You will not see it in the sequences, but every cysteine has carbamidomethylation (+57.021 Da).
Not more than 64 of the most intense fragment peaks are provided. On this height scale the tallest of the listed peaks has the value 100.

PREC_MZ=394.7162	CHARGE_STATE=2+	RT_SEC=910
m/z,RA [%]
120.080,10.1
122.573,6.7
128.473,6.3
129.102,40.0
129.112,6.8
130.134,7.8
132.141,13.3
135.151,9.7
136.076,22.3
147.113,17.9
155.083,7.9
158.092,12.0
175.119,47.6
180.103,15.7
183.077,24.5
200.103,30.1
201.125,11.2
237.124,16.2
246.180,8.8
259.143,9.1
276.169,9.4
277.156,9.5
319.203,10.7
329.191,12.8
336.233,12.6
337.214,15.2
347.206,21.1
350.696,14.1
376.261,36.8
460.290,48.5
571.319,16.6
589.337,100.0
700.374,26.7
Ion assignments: y1 +R at 175.119, y2 +T at 276.169, y3 +A at 347.206, y4 +I at 460.290, y5 +E at 589.337, b2 +AQ at 200.103, y1-NH3 at 158.092, y2-NH3 at 259.143, y3-H2O at 329.191, y5-H2O at 571.319, y6-NH3 at 700.374, b2-NH3 at 183.077
Likeliest peptide: AQEIATR, 0.99
Modified residues: none
Theoretical neutral mass: 787.4188 Da
Bond coverage: 5 of 6

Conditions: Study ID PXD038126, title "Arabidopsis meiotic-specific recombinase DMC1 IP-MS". This one is from Arabidopsis thaliana. Anti-FLAG immunoprecipitation; reduction with DTT, acrylamide alkylation, FASP trypsin digestion; nanoLC (EASY-nLC 1200, C18) coupled to Orbitrap Fusion Lumos, HCD data-dependent MS/MS; Proteome Discoverer/Mascot search with lysine ubiquitination. enzyme=trypsin. These are HCD spectra acquired on Orbitrap Fusion Lumos.